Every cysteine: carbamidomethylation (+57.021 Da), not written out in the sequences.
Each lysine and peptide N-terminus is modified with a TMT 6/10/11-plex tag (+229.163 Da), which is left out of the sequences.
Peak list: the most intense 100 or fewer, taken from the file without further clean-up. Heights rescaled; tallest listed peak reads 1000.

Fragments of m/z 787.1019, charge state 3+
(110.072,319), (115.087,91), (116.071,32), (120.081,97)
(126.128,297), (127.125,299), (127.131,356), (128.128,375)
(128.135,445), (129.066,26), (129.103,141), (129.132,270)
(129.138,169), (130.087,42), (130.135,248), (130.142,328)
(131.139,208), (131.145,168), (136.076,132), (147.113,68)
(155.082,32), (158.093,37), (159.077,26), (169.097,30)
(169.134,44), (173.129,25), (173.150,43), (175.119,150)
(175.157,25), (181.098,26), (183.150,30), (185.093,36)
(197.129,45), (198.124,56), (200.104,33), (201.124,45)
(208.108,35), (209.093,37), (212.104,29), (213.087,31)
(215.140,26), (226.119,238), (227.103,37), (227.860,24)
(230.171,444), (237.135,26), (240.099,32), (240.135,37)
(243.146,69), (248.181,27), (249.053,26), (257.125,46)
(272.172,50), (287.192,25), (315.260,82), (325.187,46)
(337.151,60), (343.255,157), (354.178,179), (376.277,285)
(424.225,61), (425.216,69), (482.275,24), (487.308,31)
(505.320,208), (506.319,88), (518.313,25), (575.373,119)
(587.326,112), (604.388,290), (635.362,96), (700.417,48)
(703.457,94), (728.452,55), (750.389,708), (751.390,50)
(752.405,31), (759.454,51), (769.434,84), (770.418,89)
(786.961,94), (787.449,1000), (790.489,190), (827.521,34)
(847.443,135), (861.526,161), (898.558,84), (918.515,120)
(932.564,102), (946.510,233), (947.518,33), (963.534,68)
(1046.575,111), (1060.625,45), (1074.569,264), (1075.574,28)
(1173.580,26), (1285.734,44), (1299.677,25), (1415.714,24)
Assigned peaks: {"376.277": "y1", "505.320": "y2", "604.388": "y3", "703.457": "y4", "790.489": "y5", "861.526": "y6", "932.564": "y7", "1060.625": "y8", "1285.734": "y10", "343.255": "b1", "635.362": "b3", "750.389": "b4", "847.443": "b5", "946.510": "b6", "1074.569": "b7", "1299.677": "b9", "487.308": "y2-H2O", "315.260": "a1", "918.515": "a6", "1046.575": "a7", "159.077": "internal-AS", "169.134": "internal-PV-CO", "185.093": "internal-DP-CO", "197.129": "internal-PV", "198.124": "internal-QP-CO", "200.104": "internal-QA", "213.087": "internal-DP", "226.119": "internal-QP", "257.125": "internal-QQ", "325.187": "internal-PVQ", "354.178": "internal-QPQ", "425.216": "internal-PQQA", "136.076": "Y immonium", "230.171": "whole tag", "126.128": "reporter ion", "127.125": "reporter ion", "127.131": "reporter ion", "128.128": "reporter ion", "128.135": "reporter ion", "129.132": "reporter ion", "129.138": "reporter ion", "130.135": "reporter ion", "130.142": "reporter ion", "131.139": "reporter ion", "131.145": "reporter ion", "506.319": "y2 M+1", "751.390": "b4 M+1", "947.518": "b6 M+1", "1075.574": "b7 M+1"}
Peptide call: IYEDPVQPQQAASVVEK
How sure: 99%
Other possibilities: none close
Theoretical neutral mass: 2358.2837 Da
Backbone bonds with an ion: 14 of 16
Protein's organism: Drosophila melanogaster
Neutral mass: 2358.284 Da
Order not fixed by the main ion series: Y2-E3, P8-Q9

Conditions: This sample is of Drosophila melanogaster origin. Experimental condition: extract: iPOND streptavidin pull-down of EdU-labelled nascent chromatin; multiplexed conditions: EdU pulse and thymidine chase replicates. Proteins were digested with trypsin. The technique used to fragment the peptides was HCD.